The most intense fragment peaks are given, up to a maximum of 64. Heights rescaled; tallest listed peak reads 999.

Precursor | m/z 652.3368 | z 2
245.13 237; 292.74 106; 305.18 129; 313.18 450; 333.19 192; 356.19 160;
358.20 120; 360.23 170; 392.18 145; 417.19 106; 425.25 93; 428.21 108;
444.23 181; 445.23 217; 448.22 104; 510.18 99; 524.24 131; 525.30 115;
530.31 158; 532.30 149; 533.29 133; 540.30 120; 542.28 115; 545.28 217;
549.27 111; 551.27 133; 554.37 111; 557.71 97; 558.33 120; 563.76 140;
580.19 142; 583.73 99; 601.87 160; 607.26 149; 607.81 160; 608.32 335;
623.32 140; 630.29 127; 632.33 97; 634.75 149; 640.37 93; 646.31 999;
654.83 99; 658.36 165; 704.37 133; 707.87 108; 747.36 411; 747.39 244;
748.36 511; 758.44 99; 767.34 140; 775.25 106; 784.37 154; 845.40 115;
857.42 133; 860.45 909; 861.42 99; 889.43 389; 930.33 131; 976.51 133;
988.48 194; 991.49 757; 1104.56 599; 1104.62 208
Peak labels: y4 at 448.22, y5 at 549.27, y6 at 646.31, y7 at 747.36, y8 at 860.45, y9 at 991.49, y10 at 1104.56, b3 at 313.18, b4 at 444.23, b6 at 658.36, y11-18^2 at 607.81, b5-17 at 540.30
What it could be:
1. AQLMITPTASDR | 99%
Theoretical neutral mass: 1302.6602 Da
Precursor mass error: -0.9 ppm
Matched intensity: 38%
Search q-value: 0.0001
Source protein: Putative acyl-CoA synthetase CCNA_01223 (CCNA_01223, A0A0H3C605)
Taxon: Caulobacter vibrioides
Order taken from the database: A1-Q2, A9-R12

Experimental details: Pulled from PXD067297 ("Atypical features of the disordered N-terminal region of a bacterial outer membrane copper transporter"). Sample origin: Caulobacter vibrioides NA1000. The sample: strain: NA1000; medium: PYE. Proteolysis was carried out with trypsin. The data come from timsTOF Pro.